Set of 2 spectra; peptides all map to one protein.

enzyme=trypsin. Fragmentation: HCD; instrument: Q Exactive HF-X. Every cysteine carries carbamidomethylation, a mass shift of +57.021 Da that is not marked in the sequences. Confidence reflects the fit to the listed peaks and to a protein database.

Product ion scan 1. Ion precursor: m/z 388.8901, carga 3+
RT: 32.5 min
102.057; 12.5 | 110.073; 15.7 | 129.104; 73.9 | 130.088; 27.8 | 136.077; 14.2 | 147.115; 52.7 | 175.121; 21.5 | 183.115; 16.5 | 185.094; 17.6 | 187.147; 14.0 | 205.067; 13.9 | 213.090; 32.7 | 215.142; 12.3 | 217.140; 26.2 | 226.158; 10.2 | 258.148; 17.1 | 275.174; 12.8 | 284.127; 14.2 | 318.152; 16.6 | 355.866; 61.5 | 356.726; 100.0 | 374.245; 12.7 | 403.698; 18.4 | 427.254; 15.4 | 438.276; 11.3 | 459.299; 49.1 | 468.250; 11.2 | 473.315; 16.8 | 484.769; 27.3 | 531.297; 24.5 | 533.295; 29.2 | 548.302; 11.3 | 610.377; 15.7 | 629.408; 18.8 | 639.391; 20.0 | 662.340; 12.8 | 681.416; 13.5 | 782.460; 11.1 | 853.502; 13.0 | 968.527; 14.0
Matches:
#1 VPDATAHVNLK (0.99)
Fragment matches:
102.057; 12.5 "none" | 110.073; 15.7 "H immonium" | 129.104; 73.9 "y1-H2O+" | 130.088; 27.8 "y1-NH3+" | 136.077; 14.2 "none" | 147.115; 52.7 "y1+" | 175.121; 21.5 "none" | 183.115; 16.5 "none" | 185.094; 17.6 "none" | 187.147; 14.0 "none" | 205.067; 13.9 "none" | 213.090; 32.7 "none" | 215.142; 12.3 "none" | 217.140; 26.2 "none" | 226.158; 10.2 "none" | 258.148; 17.1 "none" | 275.174; 12.8 "none" | 284.127; 14.2 "internal PDA" | 318.152; 16.6 "none" | 355.866; 61.5 "y10+++" | 356.726; 100.0 "none" | 374.245; 12.7 "y3+" | 403.698; 18.4 "none" | 427.254; 15.4 "y8++" | 438.276; 11.3 "none" | 459.299; 49.1 "none" | 468.250; 11.2 "none" | 473.315; 16.8 "y4+" | 484.769; 27.3 "y9++" | 531.297; 24.5 "none" | 533.295; 29.2 "y10++" | 548.302; 11.3 "none" | 610.377; 15.7 "y5+" | 629.408; 18.8 "none" | 639.391; 20.0 "none" | 662.340; 12.8 "none" | 681.416; 13.5 "y6+" | 782.460; 11.1 "y7+" | 853.502; 13.0 "y8+" | 968.527; 14.0 "y9+"

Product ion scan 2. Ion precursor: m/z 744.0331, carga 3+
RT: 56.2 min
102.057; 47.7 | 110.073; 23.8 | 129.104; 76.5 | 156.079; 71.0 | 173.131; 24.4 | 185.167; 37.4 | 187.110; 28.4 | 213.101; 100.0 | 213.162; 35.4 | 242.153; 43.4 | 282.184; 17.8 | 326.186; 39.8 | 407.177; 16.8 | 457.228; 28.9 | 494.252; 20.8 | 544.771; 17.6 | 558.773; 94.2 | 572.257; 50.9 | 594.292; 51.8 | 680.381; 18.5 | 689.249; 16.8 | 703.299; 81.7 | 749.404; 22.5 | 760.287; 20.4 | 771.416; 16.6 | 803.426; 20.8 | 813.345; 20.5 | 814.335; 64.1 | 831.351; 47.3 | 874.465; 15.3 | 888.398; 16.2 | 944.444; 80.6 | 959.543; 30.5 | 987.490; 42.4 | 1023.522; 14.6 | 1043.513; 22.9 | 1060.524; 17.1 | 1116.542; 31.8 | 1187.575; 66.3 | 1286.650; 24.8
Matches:
#1 VSLKPMDSEEAVLQMDMLGH (0.99)
Fragment matches:
102.057; 47.7 "E immonium" | 110.073; 23.8 "H immonium" | 129.104; 76.5 "none" | 156.079; 71.0 "y1+" | 173.131; 24.4 "none" | 185.167; 37.4 "internal VL-CO" | 187.110; 28.4 "b2+" | 213.101; 100.0 "y2+" | 213.162; 35.4 "internal VL" | 242.153; 43.4 "internal LQ" | 282.184; 17.8 "b3-H2O+" | 326.186; 39.8 "y3+" | 407.177; 16.8 "y7-H2O++" | 457.228; 28.9 "y4+" | 494.252; 20.8 "b9++" | 544.771; 17.6 "none" | 558.773; 94.2 "b10++" | 572.257; 50.9 "y5+" | 594.292; 51.8 "b11++" | 680.381; 18.5 "none" | 689.249; 16.8 "internal PMDSEE" | 703.299; 81.7 "y6+" | 749.404; 22.5 "none" | 760.287; 20.4 "none" | 771.416; 16.6 "b7+" | 803.426; 20.8 "none" | 813.345; 20.5 "y7-H2O+" | 814.335; 64.1 "y7-NH3+" | 831.351; 47.3 "none" | 874.465; 15.3 "none" | 888.398; 16.2 "none" | 944.444; 80.6 "y8+" | 959.543; 30.5 "none" | 987.490; 42.4 "b9+" | 1023.522; 14.6 "none" | 1043.513; 22.9 "y9+" | 1060.524; 17.1 "none" | 1116.542; 31.8 "b10+" | 1187.575; 66.3 "b11+" | 1286.650; 24.8 "b12+"

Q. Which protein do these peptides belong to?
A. Ribosome hibernation promoting factor (raiA, A0AAW9K517, Carnobacterium maltaromaticum).

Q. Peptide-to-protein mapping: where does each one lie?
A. VPDATAHVNLK (35-45), VSLKPMDSEEAVLQMDMLGH (130-149).

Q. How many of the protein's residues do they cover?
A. The peptides cover 31 of the 179 residues, i.e. 17%.